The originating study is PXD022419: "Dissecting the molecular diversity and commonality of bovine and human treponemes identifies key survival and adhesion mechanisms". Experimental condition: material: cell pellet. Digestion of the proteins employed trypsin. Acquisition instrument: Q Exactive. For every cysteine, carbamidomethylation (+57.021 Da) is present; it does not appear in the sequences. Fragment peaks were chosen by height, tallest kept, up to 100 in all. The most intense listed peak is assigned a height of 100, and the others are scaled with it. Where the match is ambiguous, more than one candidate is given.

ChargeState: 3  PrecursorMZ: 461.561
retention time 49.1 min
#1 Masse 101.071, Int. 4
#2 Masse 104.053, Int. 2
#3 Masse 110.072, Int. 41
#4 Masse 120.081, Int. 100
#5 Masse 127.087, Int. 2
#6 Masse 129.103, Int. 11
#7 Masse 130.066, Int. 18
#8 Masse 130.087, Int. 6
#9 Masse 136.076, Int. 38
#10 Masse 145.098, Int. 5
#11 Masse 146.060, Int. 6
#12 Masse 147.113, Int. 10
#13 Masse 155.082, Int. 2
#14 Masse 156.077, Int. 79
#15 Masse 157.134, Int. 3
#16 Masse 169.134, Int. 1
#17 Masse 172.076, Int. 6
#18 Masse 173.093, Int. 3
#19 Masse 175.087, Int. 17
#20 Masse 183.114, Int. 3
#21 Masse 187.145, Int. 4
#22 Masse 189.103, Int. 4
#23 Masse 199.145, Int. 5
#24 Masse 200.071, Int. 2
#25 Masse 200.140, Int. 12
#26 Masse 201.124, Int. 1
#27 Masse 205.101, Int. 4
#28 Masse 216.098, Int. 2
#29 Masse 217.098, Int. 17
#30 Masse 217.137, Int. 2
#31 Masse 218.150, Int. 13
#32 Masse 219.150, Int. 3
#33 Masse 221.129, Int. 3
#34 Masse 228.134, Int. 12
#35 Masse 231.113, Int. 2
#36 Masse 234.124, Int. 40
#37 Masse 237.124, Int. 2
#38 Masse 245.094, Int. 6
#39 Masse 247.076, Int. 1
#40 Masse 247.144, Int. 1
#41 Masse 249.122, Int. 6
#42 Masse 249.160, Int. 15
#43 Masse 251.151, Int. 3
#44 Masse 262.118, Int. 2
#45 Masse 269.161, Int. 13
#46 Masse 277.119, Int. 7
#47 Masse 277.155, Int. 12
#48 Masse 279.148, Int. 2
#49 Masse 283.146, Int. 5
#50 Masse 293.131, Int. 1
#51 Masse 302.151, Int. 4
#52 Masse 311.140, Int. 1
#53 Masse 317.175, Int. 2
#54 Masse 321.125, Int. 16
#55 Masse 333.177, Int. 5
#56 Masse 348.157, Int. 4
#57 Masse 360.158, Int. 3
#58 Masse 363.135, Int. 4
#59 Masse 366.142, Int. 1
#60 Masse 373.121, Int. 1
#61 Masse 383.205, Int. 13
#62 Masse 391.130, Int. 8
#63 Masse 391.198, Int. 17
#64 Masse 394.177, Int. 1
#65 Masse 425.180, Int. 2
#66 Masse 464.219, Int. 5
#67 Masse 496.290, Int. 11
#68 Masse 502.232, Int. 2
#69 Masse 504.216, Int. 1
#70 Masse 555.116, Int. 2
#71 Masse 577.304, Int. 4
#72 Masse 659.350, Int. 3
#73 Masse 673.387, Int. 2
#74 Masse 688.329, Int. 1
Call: ATFEAASQLMDAK - 0.99
Modified residues: none | Monoisotopic mass: 1381.6548 Da | Explained intensity: 29% | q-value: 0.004 | Source protein: Small ribosomal subunit protein uS5 (rpsE, A0AAE6M9H1) | Protein positions: 145-157 | Precursor neutral mass: 1381.661 Da
Annotation: 147.11 y1, 218.15 y2, 333.18 y3, 464.22 y4, 577.30 y5, 173.09 b2, 129.10 y1-H2O, 130.09 y1-NH3, 200.14 y2-H2O, 201.12 y2-NH3, 688.33 y6-NH3, 155.08 b2-H2O, 302.15 b3-H2O, 502.23 b5-H2O, 145.10 a2, 348.16 int(FEA), 360.16 int(LMD), 101.07 immonium Q, 104.05 immonium M, 120.08 immonium F